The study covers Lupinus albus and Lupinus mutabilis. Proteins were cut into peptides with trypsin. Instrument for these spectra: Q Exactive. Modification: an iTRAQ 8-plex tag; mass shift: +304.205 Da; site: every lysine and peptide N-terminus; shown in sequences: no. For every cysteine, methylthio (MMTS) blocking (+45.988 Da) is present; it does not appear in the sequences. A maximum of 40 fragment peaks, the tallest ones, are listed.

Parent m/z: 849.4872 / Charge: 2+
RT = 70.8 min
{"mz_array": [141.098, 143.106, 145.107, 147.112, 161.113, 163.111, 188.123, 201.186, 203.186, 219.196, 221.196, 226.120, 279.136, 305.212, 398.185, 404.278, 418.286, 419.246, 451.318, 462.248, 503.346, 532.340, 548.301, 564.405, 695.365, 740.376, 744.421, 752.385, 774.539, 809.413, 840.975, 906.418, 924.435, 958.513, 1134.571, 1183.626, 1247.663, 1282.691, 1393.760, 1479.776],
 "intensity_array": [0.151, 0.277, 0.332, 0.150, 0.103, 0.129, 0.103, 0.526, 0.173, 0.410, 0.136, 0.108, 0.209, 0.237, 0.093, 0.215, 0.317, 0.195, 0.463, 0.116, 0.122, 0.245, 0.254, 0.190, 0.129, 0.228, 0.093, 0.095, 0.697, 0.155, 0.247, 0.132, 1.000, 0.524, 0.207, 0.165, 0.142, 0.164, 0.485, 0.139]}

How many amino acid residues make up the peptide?
The peptide has 9 residues.

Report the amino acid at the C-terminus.
K = lysine.

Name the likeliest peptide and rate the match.
1) NEFNDPILK - firm, 99%

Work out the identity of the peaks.
451.318 → y1
564.405 → y2
774.539 → y4
548.301 → b2
695.365 → b3
809.413 → b4
924.435 → b5
1134.571 → b7
1247.663 → b8
906.418 → b5-H2O
840.975 → parent-NH3++
305.212 → intact tag

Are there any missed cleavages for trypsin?
Count: 0.

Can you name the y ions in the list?
y1, y2 and y4.

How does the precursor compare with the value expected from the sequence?
A theoretical m/z of 849.4877 puts the error at -0.6 ppm.

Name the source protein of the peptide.
Eukaryotic translation initiation factor 3 subunit K (Lalb_Chr13g0299191, A0A6A4PJR2, Lupinus albus), residues 208 to 216 (shared; other genes: 1).